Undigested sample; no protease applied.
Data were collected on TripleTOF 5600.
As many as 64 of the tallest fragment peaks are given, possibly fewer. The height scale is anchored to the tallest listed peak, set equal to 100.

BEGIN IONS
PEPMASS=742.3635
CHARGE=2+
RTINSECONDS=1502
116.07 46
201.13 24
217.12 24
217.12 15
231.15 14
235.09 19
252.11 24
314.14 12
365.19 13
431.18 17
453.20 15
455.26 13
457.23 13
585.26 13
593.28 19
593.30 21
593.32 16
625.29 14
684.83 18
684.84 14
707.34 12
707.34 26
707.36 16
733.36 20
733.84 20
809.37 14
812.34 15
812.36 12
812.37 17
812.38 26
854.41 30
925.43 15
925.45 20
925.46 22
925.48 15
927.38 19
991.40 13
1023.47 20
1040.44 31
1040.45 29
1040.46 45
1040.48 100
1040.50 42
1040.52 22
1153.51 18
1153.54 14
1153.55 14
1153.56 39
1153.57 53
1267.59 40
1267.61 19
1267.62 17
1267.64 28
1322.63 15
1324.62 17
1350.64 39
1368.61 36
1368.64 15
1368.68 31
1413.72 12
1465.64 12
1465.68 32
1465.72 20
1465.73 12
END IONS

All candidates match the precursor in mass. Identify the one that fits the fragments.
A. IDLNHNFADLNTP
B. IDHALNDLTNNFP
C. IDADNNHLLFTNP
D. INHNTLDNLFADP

Option: A; peptide: IDLNHNFADLNTP. Matching b and y ions: 10 for A, 2 for B, 3 for C and 3 for D.

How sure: 0.99
Interpreted peaks: 217.12 y2; 593.30 b5; 707.34 b6; 854.41 b7; 925.45 b8; 1040.48 b9; 1153.56 b10; 1267.61 b11; 1368.64 b12; 684.83 b12(2+); 625.29 b11-18(2+); 1350.64 b12-18; 201.13 a2; 733.36 precursor-18(2+); 733.84 precursor-17(2+); 365.19 int(LNH)